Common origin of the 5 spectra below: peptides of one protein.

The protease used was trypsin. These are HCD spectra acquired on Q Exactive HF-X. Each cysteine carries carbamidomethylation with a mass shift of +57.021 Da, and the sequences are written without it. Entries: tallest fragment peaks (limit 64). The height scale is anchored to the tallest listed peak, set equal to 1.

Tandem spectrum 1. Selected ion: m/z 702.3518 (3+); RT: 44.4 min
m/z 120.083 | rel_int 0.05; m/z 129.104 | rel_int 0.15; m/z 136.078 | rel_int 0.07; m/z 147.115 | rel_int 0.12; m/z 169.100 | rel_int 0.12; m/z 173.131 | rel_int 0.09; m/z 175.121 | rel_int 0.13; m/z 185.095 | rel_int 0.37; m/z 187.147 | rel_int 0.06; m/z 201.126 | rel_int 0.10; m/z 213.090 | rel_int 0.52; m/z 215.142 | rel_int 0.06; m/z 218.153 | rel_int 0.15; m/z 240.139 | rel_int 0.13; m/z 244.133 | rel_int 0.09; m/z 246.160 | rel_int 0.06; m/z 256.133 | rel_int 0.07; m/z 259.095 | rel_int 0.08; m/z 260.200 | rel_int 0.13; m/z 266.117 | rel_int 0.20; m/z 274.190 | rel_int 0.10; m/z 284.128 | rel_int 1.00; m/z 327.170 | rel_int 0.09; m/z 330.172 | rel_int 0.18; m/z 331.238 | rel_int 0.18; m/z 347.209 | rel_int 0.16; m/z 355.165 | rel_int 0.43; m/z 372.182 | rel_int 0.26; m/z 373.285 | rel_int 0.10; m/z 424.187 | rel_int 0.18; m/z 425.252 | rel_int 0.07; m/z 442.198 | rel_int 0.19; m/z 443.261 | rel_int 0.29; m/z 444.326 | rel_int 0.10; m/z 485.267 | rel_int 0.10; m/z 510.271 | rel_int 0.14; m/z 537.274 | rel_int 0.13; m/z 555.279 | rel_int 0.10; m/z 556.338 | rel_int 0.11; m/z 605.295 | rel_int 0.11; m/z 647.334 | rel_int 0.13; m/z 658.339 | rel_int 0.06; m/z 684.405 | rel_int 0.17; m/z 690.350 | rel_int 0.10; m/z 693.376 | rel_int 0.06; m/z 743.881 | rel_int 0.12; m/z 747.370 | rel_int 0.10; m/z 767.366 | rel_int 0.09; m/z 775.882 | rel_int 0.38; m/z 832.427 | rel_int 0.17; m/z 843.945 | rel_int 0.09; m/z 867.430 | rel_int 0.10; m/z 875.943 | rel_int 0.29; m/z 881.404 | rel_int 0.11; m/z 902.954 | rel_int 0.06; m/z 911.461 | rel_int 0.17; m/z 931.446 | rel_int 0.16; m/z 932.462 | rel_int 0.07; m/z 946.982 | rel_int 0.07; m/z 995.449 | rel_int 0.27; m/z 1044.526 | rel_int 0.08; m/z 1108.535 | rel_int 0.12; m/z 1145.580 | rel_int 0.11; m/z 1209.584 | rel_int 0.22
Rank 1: DPAASLGNGLTINSM[Oxidation]HYTAR
Match probability: 99%
Assignments:
m/z 120.083 | rel_int 0.05 | label n/a; m/z 129.104 | rel_int 0.15 | label n/a; m/z 136.078 | rel_int 0.07 | label Y immonium; m/z 147.115 | rel_int 0.12 | label n/a; m/z 169.100 | rel_int 0.12 | label int PA; m/z 173.131 | rel_int 0.09 | label int SL-CO; m/z 175.121 | rel_int 0.13 | label y1; m/z 185.095 | rel_int 0.37 | label a2; m/z 187.147 | rel_int 0.06 | label int LT-CO; m/z 201.126 | rel_int 0.10 | label int SL; m/z 213.090 | rel_int 0.52 | label b2; m/z 215.142 | rel_int 0.06 | label int LT; m/z 218.153 | rel_int 0.15 | label n/a; m/z 240.139 | rel_int 0.13 | label int PAA; m/z 244.133 | rel_int 0.09 | label n/a; m/z 246.160 | rel_int 0.06 | label y2; m/z 256.133 | rel_int 0.07 | label a3; m/z 259.095 | rel_int 0.08 | label n/a; m/z 260.200 | rel_int 0.13 | label n/a; m/z 266.117 | rel_int 0.20 | label b3-H2O; m/z 274.190 | rel_int 0.10 | label n/a; m/z 284.128 | rel_int 1.00 | label b3; m/z 327.170 | rel_int 0.09 | label a4; m/z 330.172 | rel_int 0.18 | label n/a; m/z 331.238 | rel_int 0.18 | label n/a; m/z 347.209 | rel_int 0.16 | label y3; m/z 355.165 | rel_int 0.43 | label b4; m/z 372.182 | rel_int 0.26 | label n/a; m/z 373.285 | rel_int 0.10 | label n/a; m/z 424.187 | rel_int 0.18 | label b5-H2O; m/z 425.252 | rel_int 0.07 | label n/a; m/z 442.198 | rel_int 0.19 | label b5; m/z 443.261 | rel_int 0.29 | label n/a; m/z 444.326 | rel_int 0.10 | label n/a; m/z 485.267 | rel_int 0.10 | label n/a; m/z 510.271 | rel_int 0.14 | label y4; m/z 537.274 | rel_int 0.13 | label b6-H2O; m/z 555.279 | rel_int 0.10 | label b6; m/z 556.338 | rel_int 0.11 | label n/a; m/z 605.295 | rel_int 0.11 | label y10²⁺; m/z 647.334 | rel_int 0.13 | label y5; m/z 658.339 | rel_int 0.06 | label n/a; m/z 684.405 | rel_int 0.17 | label n/a; m/z 690.350 | rel_int 0.10 | label y12²⁺; m/z 693.376 | rel_int 0.06 | label n/a; m/z 743.881 | rel_int 0.12 | label y14-CH4SO²⁺; m/z 747.370 | rel_int 0.10 | label y13²⁺; m/z 767.366 | rel_int 0.09 | label y14-NH3²⁺; m/z 775.882 | rel_int 0.38 | label y14²⁺; m/z 832.427 | rel_int 0.17 | label y15²⁺; m/z 843.945 | rel_int 0.09 | label y16-CH4SO²⁺; m/z 867.430 | rel_int 0.10 | label y16-NH3²⁺; m/z 875.943 | rel_int 0.29 | label y16²⁺; m/z 881.404 | rel_int 0.11 | label y7; m/z 902.954 | rel_int 0.06 | label y17-NH3²⁺; m/z 911.461 | rel_int 0.17 | label y17²⁺; m/z 931.446 | rel_int 0.16 | label y8-CH4SO; m/z 932.462 | rel_int 0.07 | label n/a; m/z 946.982 | rel_int 0.07 | label y18²⁺; m/z 995.449 | rel_int 0.27 | label y8; m/z 1044.526 | rel_int 0.08 | label n/a; m/z 1108.535 | rel_int 0.12 | label y9; m/z 1145.580 | rel_int 0.11 | label y10-CH4SO; m/z 1209.584 | rel_int 0.22 | label y10

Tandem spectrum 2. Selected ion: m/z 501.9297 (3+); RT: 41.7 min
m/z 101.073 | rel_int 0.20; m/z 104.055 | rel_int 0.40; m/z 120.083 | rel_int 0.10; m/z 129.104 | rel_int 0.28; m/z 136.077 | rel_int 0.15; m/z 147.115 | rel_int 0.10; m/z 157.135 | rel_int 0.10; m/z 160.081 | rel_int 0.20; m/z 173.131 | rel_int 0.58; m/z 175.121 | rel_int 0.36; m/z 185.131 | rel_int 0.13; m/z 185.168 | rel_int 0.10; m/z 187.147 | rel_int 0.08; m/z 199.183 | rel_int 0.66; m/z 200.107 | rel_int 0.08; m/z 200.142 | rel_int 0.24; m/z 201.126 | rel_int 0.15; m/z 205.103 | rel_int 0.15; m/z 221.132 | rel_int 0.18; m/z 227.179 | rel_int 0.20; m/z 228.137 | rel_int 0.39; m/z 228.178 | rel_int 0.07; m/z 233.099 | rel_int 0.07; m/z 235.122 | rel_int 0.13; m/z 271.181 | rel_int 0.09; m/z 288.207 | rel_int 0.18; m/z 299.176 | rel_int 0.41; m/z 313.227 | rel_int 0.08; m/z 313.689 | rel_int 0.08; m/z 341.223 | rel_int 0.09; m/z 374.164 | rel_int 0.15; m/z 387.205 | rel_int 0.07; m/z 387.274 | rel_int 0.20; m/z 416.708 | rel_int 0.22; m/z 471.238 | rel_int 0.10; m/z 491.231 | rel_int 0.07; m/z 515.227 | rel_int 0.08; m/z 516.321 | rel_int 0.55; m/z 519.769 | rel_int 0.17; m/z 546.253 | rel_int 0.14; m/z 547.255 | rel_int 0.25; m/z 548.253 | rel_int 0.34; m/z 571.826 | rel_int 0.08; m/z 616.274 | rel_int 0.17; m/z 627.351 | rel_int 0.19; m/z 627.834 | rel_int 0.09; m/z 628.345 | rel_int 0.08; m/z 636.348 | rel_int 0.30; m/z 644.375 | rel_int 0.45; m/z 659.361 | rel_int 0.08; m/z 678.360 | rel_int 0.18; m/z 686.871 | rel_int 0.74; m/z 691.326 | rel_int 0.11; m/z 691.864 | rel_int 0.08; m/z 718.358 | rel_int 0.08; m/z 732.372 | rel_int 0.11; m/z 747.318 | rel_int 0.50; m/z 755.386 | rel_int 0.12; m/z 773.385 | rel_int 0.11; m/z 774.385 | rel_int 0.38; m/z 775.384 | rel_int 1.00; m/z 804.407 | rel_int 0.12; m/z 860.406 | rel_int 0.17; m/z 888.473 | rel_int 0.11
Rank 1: MTERNDLQEVLR
Match probability: 99%
Assignments:
m/z 101.073 | rel_int 0.20 | label Q immonium; m/z 104.055 | rel_int 0.40 | label M immonium; m/z 120.083 | rel_int 0.10 | label n/a; m/z 129.104 | rel_int 0.28 | label n/a; m/z 136.077 | rel_int 0.15 | label n/a; m/z 147.115 | rel_int 0.10 | label n/a; m/z 157.135 | rel_int 0.10 | label n/a; m/z 160.081 | rel_int 0.20 | label n/a; m/z 173.131 | rel_int 0.58 | label n/a; m/z 175.121 | rel_int 0.36 | label y1; m/z 185.131 | rel_int 0.13 | label n/a; m/z 185.168 | rel_int 0.10 | label n/a; m/z 187.147 | rel_int 0.08 | label n/a; m/z 199.183 | rel_int 0.66 | label n/a; m/z 200.107 | rel_int 0.08 | label n/a; m/z 200.142 | rel_int 0.24 | label n/a; m/z 201.126 | rel_int 0.15 | label n/a; m/z 205.103 | rel_int 0.15 | label a2; m/z 221.132 | rel_int 0.18 | label n/a; m/z 227.179 | rel_int 0.20 | label n/a; m/z 228.137 | rel_int 0.39 | label n/a; m/z 228.178 | rel_int 0.07 | label n/a; m/z 233.099 | rel_int 0.07 | label b2; m/z 235.122 | rel_int 0.13 | label n/a; m/z 271.181 | rel_int 0.09 | label y2-NH3; m/z 288.207 | rel_int 0.18 | label y2; m/z 299.176 | rel_int 0.41 | label n/a; m/z 313.227 | rel_int 0.08 | label n/a; m/z 313.689 | rel_int 0.08 | label y5-H2O²⁺; m/z 341.223 | rel_int 0.09 | label n/a; m/z 374.164 | rel_int 0.15 | label b6²⁺; m/z 387.205 | rel_int 0.07 | label int TER; m/z 387.274 | rel_int 0.20 | label y3; m/z 416.708 | rel_int 0.22 | label n/a; m/z 471.238 | rel_int 0.10 | label n/a; m/z 491.231 | rel_int 0.07 | label n/a; m/z 515.227 | rel_int 0.08 | label int ERND; m/z 516.321 | rel_int 0.55 | label y4; m/z 519.769 | rel_int 0.17 | label n/a; m/z 546.253 | rel_int 0.14 | label n/a; m/z 547.255 | rel_int 0.25 | label n/a; m/z 548.253 | rel_int 0.34 | label n/a; m/z 571.826 | rel_int 0.08 | label y9²⁺; m/z 616.274 | rel_int 0.17 | label n/a; m/z 627.351 | rel_int 0.19 | label y5-NH3; m/z 627.834 | rel_int 0.09 | label y10-NH3²⁺; m/z 628.345 | rel_int 0.08 | label n/a; m/z 636.348 | rel_int 0.30 | label y10²⁺; m/z 644.375 | rel_int 0.45 | label y5; m/z 659.361 | rel_int 0.08 | label n/a; m/z 678.360 | rel_int 0.18 | label y11-NH3²⁺; m/z 686.871 | rel_int 0.74 | label y11²⁺; m/z 691.326 | rel_int 0.11 | label n/a; m/z 691.864 | rel_int 0.08 | label n/a; m/z 718.358 | rel_int 0.08 | label n/a; m/z 732.372 | rel_int 0.11 | label n/a; m/z 747.318 | rel_int 0.50 | label b6; m/z 755.386 | rel_int 0.12 | label n/a; m/z 773.385 | rel_int 0.11 | label n/a; m/z 774.385 | rel_int 0.38 | label n/a; m/z 775.384 | rel_int 1.00 | label n/a; m/z 804.407 | rel_int 0.12 | label n/a; m/z 860.406 | rel_int 0.17 | label b7; m/z 888.473 | rel_int 0.11 | label n/a

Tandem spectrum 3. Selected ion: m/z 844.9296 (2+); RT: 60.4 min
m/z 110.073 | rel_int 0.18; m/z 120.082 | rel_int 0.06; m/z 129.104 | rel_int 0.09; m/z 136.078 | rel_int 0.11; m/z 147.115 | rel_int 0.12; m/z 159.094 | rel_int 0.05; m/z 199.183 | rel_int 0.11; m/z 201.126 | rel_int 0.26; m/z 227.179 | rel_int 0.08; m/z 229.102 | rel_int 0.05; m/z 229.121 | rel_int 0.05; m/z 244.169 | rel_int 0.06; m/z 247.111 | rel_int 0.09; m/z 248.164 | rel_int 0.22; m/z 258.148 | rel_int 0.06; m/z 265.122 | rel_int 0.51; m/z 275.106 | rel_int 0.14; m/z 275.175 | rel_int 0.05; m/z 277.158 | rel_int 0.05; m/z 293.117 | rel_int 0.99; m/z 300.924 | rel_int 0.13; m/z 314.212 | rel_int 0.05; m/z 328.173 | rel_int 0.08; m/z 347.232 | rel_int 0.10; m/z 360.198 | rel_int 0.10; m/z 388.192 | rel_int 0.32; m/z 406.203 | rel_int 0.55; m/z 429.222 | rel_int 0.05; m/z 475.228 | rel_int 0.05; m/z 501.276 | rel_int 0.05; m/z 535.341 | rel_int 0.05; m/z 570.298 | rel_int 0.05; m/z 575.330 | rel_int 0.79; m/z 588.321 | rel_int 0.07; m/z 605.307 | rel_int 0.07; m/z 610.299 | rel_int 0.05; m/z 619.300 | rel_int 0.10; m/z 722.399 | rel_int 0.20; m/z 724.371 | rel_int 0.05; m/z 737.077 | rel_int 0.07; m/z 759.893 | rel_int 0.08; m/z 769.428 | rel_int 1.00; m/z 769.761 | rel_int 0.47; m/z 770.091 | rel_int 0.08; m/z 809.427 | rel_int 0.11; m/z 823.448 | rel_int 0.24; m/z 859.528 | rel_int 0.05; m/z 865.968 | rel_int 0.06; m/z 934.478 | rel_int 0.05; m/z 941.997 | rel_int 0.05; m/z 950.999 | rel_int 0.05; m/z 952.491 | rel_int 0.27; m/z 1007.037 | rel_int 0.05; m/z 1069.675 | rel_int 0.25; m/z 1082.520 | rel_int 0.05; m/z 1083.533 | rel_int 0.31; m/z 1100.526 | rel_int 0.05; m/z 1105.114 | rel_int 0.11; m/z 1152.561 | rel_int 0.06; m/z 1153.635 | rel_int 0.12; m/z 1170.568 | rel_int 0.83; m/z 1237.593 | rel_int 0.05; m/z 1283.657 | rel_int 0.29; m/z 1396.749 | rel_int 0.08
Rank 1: EYLLSMETFPMVTK
Match probability: 99%
Assignments:
m/z 110.073 | rel_int 0.18 | label n/a; m/z 120.082 | rel_int 0.06 | label F immonium; m/z 129.104 | rel_int 0.09 | label y1-H2O; m/z 136.078 | rel_int 0.11 | label Y immonium; m/z 147.115 | rel_int 0.12 | label y1; m/z 159.094 | rel_int 0.05 | label n/a; m/z 199.183 | rel_int 0.11 | label int LL-CO; m/z 201.126 | rel_int 0.26 | label int LS; m/z 227.179 | rel_int 0.08 | label int LL; m/z 229.102 | rel_int 0.05 | label int PM; m/z 229.121 | rel_int 0.05 | label n/a; m/z 244.169 | rel_int 0.06 | label n/a; m/z 247.111 | rel_int 0.09 | label n/a; m/z 248.164 | rel_int 0.22 | label y2; m/z 258.148 | rel_int 0.06 | label n/a; m/z 265.122 | rel_int 0.51 | label a2; m/z 275.106 | rel_int 0.14 | label b2-H2O; m/z 275.175 | rel_int 0.05 | label n/a; m/z 277.158 | rel_int 0.05 | label int YL; m/z 293.117 | rel_int 0.99 | label b2; m/z 300.924 | rel_int 0.13 | label n/a; m/z 314.212 | rel_int 0.05 | label int LLS; m/z 328.173 | rel_int 0.08 | label int PMV; m/z 347.232 | rel_int 0.10 | label y3; m/z 360.198 | rel_int 0.10 | label n/a; m/z 388.192 | rel_int 0.32 | label b3-H2O; m/z 406.203 | rel_int 0.55 | label b3; m/z 429.222 | rel_int 0.05 | label int PMVT; m/z 475.228 | rel_int 0.05 | label int ETFP; m/z 501.276 | rel_int 0.05 | label b4-H2O; m/z 535.341 | rel_int 0.05 | label n/a; m/z 570.298 | rel_int 0.05 | label n/a; m/z 575.330 | rel_int 0.79 | label y5; m/z 588.321 | rel_int 0.07 | label n/a; m/z 605.307 | rel_int 0.07 | label n/a; m/z 610.299 | rel_int 0.05 | label n/a; m/z 619.300 | rel_int 0.10 | label n/a; m/z 722.399 | rel_int 0.20 | label y6; m/z 724.371 | rel_int 0.05 | label n/a; m/z 737.077 | rel_int 0.07 | label n/a; m/z 759.893 | rel_int 0.08 | label n/a; m/z 769.428 | rel_int 1.00 | label n/a; m/z 769.761 | rel_int 0.47 | label n/a; m/z 770.091 | rel_int 0.08 | label n/a; m/z 809.427 | rel_int 0.11 | label n/a; m/z 823.448 | rel_int 0.24 | label y7; m/z 859.528 | rel_int 0.05 | label n/a; m/z 865.968 | rel_int 0.06 | label n/a; m/z 934.478 | rel_int 0.05 | label y8-H2O; m/z 941.997 | rel_int 0.05 | label n/a; m/z 950.999 | rel_int 0.05 | label n/a; m/z 952.491 | rel_int 0.27 | label y8; m/z 1007.037 | rel_int 0.05 | label n/a; m/z 1069.675 | rel_int 0.25 | label n/a; m/z 1082.520 | rel_int 0.05 | label n/a; m/z 1083.533 | rel_int 0.31 | label y9; m/z 1100.526 | rel_int 0.05 | label n/a; m/z 1105.114 | rel_int 0.11 | label n/a; m/z 1152.561 | rel_int 0.06 | label y10-H2O; m/z 1153.635 | rel_int 0.12 | label n/a; m/z 1170.568 | rel_int 0.83 | label y10; m/z 1237.593 | rel_int 0.05 | label n/a; m/z 1283.657 | rel_int 0.29 | label y11; m/z 1396.749 | rel_int 0.08 | label y12

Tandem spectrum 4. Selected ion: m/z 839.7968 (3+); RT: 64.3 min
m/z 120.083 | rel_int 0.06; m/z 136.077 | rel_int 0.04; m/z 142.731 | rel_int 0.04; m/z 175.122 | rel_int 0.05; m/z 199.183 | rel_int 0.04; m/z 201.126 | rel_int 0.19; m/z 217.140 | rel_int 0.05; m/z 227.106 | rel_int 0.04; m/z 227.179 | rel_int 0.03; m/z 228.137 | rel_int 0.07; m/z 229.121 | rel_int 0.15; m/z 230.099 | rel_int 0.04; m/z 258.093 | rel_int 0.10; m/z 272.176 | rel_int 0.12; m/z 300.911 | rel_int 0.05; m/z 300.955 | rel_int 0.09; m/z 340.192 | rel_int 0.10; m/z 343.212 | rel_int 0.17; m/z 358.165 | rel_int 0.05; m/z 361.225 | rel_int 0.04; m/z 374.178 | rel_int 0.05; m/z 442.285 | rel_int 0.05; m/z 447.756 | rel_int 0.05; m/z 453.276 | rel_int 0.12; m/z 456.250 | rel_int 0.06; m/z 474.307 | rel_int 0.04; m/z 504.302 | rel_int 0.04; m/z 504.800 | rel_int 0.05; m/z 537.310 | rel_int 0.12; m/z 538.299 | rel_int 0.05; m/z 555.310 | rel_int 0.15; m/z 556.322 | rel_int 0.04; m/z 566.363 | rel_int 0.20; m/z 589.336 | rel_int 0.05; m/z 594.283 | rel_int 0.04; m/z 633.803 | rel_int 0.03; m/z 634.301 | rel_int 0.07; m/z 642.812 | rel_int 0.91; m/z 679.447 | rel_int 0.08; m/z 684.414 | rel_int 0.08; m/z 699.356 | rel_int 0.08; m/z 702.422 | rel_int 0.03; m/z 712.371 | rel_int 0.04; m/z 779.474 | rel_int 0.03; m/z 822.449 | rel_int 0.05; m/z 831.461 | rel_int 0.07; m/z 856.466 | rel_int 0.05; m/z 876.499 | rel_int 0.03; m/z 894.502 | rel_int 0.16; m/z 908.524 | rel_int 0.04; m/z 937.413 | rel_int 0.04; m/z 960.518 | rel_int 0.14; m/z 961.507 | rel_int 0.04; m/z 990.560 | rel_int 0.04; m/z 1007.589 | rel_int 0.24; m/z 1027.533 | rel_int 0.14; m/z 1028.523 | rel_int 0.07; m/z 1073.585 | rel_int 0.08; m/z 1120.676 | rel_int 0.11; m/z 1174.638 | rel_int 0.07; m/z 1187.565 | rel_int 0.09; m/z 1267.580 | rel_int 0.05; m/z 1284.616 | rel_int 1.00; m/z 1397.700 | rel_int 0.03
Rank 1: EVLNVPELILIPCGNGDEIVAPR
Match probability: 98%
Assignments:
m/z 120.083 | rel_int 0.06 | label n/a; m/z 136.077 | rel_int 0.04 | label n/a; m/z 142.731 | rel_int 0.04 | label n/a; m/z 175.122 | rel_int 0.05 | label y1; m/z 199.183 | rel_int 0.04 | label int LI-CO; m/z 201.126 | rel_int 0.19 | label a2; m/z 217.140 | rel_int 0.05 | label n/a; m/z 227.106 | rel_int 0.04 | label int PE; m/z 227.179 | rel_int 0.03 | label int LI; m/z 228.137 | rel_int 0.07 | label int LN; m/z 229.121 | rel_int 0.15 | label b2; m/z 230.099 | rel_int 0.04 | label int PC-CO; m/z 258.093 | rel_int 0.10 | label int PC; m/z 272.176 | rel_int 0.12 | label y2; m/z 300.911 | rel_int 0.05 | label n/a; m/z 300.955 | rel_int 0.09 | label n/a; m/z 340.192 | rel_int 0.10 | label int PEL; m/z 343.212 | rel_int 0.17 | label y3; m/z 358.165 | rel_int 0.05 | label int DEI; m/z 361.225 | rel_int 0.04 | label n/a; m/z 374.178 | rel_int 0.05 | label n/a; m/z 442.285 | rel_int 0.05 | label y4; m/z 447.756 | rel_int 0.05 | label n/a; m/z 453.276 | rel_int 0.12 | label int PELI; m/z 456.250 | rel_int 0.06 | label b4; m/z 474.307 | rel_int 0.04 | label n/a; m/z 504.302 | rel_int 0.04 | label n/a; m/z 504.800 | rel_int 0.05 | label n/a; m/z 537.310 | rel_int 0.12 | label b5-H2O; m/z 538.299 | rel_int 0.05 | label b5-NH3; m/z 555.310 | rel_int 0.15 | label n/a; m/z 556.322 | rel_int 0.04 | label n/a; m/z 566.363 | rel_int 0.20 | label int PELIL; m/z 589.336 | rel_int 0.05 | label n/a; m/z 594.283 | rel_int 0.04 | label y11²⁺; m/z 633.803 | rel_int 0.03 | label y12-H2O²⁺; m/z 634.301 | rel_int 0.07 | label y12-NH3²⁺; m/z 642.812 | rel_int 0.91 | label y12²⁺; m/z 679.447 | rel_int 0.08 | label int PELILI; m/z 684.414 | rel_int 0.08 | label y6; m/z 699.356 | rel_int 0.08 | label y13²⁺; m/z 702.422 | rel_int 0.03 | label n/a; m/z 712.371 | rel_int 0.04 | label n/a; m/z 779.474 | rel_int 0.03 | label n/a; m/z 822.449 | rel_int 0.05 | label n/a; m/z 831.461 | rel_int 0.07 | label n/a; m/z 856.466 | rel_int 0.05 | label y8; m/z 876.499 | rel_int 0.03 | label b8-H2O; m/z 894.502 | rel_int 0.16 | label b8; m/z 908.524 | rel_int 0.04 | label n/a; m/z 937.413 | rel_int 0.04 | label n/a; m/z 960.518 | rel_int 0.14 | label n/a; m/z 961.507 | rel_int 0.04 | label n/a; m/z 990.560 | rel_int 0.04 | label b9-NH3; m/z 1007.589 | rel_int 0.24 | label b9; m/z 1027.533 | rel_int 0.14 | label y10; m/z 1028.523 | rel_int 0.07 | label n/a; m/z 1073.585 | rel_int 0.08 | label n/a; m/z 1120.676 | rel_int 0.11 | label b10; m/z 1174.638 | rel_int 0.07 | label n/a; m/z 1187.565 | rel_int 0.09 | label y11; m/z 1267.580 | rel_int 0.05 | label y12-NH3; m/z 1284.616 | rel_int 1.00 | label y12; m/z 1397.700 | rel_int 0.03 | label y13

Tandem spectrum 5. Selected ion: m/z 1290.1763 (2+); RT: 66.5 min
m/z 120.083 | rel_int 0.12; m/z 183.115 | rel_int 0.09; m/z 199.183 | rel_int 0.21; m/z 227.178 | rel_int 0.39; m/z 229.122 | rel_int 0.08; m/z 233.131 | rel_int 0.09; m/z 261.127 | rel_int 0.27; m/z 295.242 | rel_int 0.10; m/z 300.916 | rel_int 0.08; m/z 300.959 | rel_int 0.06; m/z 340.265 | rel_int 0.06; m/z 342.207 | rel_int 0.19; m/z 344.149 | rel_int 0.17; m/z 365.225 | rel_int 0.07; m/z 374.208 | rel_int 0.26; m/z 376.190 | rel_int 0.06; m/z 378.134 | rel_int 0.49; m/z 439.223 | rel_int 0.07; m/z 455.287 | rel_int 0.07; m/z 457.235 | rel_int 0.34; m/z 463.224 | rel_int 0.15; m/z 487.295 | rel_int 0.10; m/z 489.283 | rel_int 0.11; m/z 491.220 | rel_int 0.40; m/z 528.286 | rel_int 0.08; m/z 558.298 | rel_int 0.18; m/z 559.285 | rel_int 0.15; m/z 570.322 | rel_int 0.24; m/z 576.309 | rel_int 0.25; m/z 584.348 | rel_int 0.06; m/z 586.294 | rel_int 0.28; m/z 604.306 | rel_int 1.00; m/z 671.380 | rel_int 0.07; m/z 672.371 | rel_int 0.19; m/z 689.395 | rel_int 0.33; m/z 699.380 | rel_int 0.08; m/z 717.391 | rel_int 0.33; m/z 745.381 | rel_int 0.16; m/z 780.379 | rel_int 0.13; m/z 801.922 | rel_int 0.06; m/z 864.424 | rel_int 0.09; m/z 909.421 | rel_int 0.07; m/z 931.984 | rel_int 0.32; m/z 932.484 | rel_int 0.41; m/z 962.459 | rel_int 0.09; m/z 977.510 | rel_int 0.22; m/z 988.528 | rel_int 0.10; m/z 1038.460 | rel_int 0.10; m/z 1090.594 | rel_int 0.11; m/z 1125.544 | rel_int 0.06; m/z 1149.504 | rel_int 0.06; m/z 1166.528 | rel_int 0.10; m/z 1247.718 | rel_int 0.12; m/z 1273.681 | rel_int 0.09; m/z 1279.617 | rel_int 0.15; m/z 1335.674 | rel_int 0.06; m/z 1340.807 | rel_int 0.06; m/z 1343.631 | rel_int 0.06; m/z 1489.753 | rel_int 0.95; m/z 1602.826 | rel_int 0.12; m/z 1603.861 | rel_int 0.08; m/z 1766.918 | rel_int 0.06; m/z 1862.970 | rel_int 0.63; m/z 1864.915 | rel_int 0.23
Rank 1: LLFDDIPYLPIIQEEHDYFAK
Match probability: 99%
Assignments:
m/z 120.083 | rel_int 0.12 | label F immonium; m/z 183.115 | rel_int 0.09 | label n/a; m/z 199.183 | rel_int 0.21 | label a2; m/z 227.178 | rel_int 0.39 | label b2; m/z 229.122 | rel_int 0.08 | label int DI; m/z 233.131 | rel_int 0.09 | label int PY-CO; m/z 261.127 | rel_int 0.27 | label int PY; m/z 295.242 | rel_int 0.10 | label n/a; m/z 300.916 | rel_int 0.08 | label n/a; m/z 300.959 | rel_int 0.06 | label n/a; m/z 340.265 | rel_int 0.06 | label n/a; m/z 342.207 | rel_int 0.19 | label n/a; m/z 344.149 | rel_int 0.17 | label int DDI; m/z 365.225 | rel_int 0.07 | label y3; m/z 374.208 | rel_int 0.26 | label n/a; m/z 376.190 | rel_int 0.06 | label int LFD; m/z 378.134 | rel_int 0.49 | label int FDD; m/z 439.223 | rel_int 0.07 | label n/a; m/z 455.287 | rel_int 0.07 | label n/a; m/z 457.235 | rel_int 0.34 | label n/a; m/z 463.224 | rel_int 0.15 | label n/a; m/z 487.295 | rel_int 0.10 | label int IPYL; m/z 489.283 | rel_int 0.11 | label b4; m/z 491.220 | rel_int 0.40 | label int LFDD; m/z 528.286 | rel_int 0.08 | label y4; m/z 558.298 | rel_int 0.18 | label n/a; m/z 559.285 | rel_int 0.15 | label n/a; m/z 570.322 | rel_int 0.24 | label n/a; m/z 576.309 | rel_int 0.25 | label a5; m/z 584.348 | rel_int 0.06 | label int PYLPI; m/z 586.294 | rel_int 0.28 | label b5-H2O; m/z 604.306 | rel_int 1.00 | label b5; m/z 671.380 | rel_int 0.07 | label n/a; m/z 672.371 | rel_int 0.19 | label n/a; m/z 689.395 | rel_int 0.33 | label a6; m/z 699.380 | rel_int 0.08 | label b6-H2O; m/z 717.391 | rel_int 0.33 | label b6; m/z 745.381 | rel_int 0.16 | label y12²⁺; m/z 780.379 | rel_int 0.13 | label y6; m/z 801.922 | rel_int 0.06 | label y13²⁺; m/z 864.424 | rel_int 0.09 | label n/a; m/z 909.421 | rel_int 0.07 | label y7; m/z 931.984 | rel_int 0.32 | label y15²⁺; m/z 932.484 | rel_int 0.41 | label y15²⁺ 13C; m/z 962.459 | rel_int 0.09 | label n/a; m/z 977.510 | rel_int 0.22 | label b8; m/z 988.528 | rel_int 0.10 | label y16²⁺; m/z 1038.460 | rel_int 0.10 | label y8; m/z 1090.594 | rel_int 0.11 | label b9; m/z 1125.544 | rel_int 0.06 | label n/a; m/z 1149.504 | rel_int 0.06 | label y9-NH3; m/z 1166.528 | rel_int 0.10 | label y9; m/z 1247.718 | rel_int 0.12 | label n/a; m/z 1273.681 | rel_int 0.09 | label n/a; m/z 1279.617 | rel_int 0.15 | label y10; m/z 1335.674 | rel_int 0.06 | label n/a; m/z 1340.807 | rel_int 0.06 | label n/a; m/z 1343.631 | rel_int 0.06 | label n/a; m/z 1489.753 | rel_int 0.95 | label y12; m/z 1602.826 | rel_int 0.12 | label y13; m/z 1603.861 | rel_int 0.08 | label n/a; m/z 1766.918 | rel_int 0.06 | label n/a; m/z 1862.970 | rel_int 0.63 | label y15; m/z 1864.915 | rel_int 0.23 | label n/a

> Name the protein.
Arginine deiminase (arcA, A0AAW9JM70, Carnobacterium maltaromaticum).

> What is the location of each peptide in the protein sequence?
LLFDDIPYLPIIQEEHDYFAK (37-57), EYLLSMETFPMVTK (107-120), DPAASLGNGLTINSMHYTAR (161-180), MTERNDLQEVLR (312-323), EVLNVPELILIPCGNGDEIVAPR (324-346).

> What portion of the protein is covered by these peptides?
Coverage = 90/412 residues = 22%.